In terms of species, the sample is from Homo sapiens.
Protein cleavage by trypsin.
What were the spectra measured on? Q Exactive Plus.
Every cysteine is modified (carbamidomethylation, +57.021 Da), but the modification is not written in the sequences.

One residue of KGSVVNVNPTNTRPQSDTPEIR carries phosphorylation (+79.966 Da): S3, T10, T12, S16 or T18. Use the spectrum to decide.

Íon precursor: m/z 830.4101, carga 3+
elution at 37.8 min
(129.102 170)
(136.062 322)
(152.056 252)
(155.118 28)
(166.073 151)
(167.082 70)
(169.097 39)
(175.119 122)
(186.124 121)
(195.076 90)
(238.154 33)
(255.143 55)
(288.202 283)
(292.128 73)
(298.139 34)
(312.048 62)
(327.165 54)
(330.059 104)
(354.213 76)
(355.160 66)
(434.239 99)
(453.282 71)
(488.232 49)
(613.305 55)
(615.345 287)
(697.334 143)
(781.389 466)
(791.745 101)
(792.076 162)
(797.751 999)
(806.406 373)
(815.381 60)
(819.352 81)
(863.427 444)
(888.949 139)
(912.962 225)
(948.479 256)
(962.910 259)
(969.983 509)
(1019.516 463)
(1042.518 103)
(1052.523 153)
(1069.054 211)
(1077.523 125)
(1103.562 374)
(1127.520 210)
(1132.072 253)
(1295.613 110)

KGS[Phospho]VVNVNPTNTRPQSDTPEIR, modified at S3. The evidence from y15 2+ at 863.427, y17 2+ at 969.983 and y18 2+ at 1019.516 fits S3 and not T10. The fragment evidence, y15 2+ at 863.427, y17 2+ at 969.983 and y18 2+ at 1019.516, agrees with S3 but not with T12. Evidence: y15 2+ at 863.427, y17 2+ at 969.983 and y18 2+ at 1019.516. Fits S3. Does not fit S16.

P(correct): 99%
Fragment ions:
175.119  y1 +R
288.202  y2 +I
615.345  y5 +TPE
1042.518  y9
806.406  y14 2+
863.427  y15 2+ +N
912.962  y16 2+ +V
969.983  y17 2+ +N
1019.516  y18 2+ +V
1069.054  y19 2+ +V
186.124  b2 +KG
488.232  b9 2+
1103.562  y20-H3PO4 2+
1132.072  y21-H3PO4 2+
169.097  b2-NH3
255.143  b3-H3PO4
354.213  b4-H3PO4
453.282  b5-H3PO4
888.949  b17-H3PO4 2+
1052.523  b20-H3PO4 2+
797.751  p-H3PO4 3+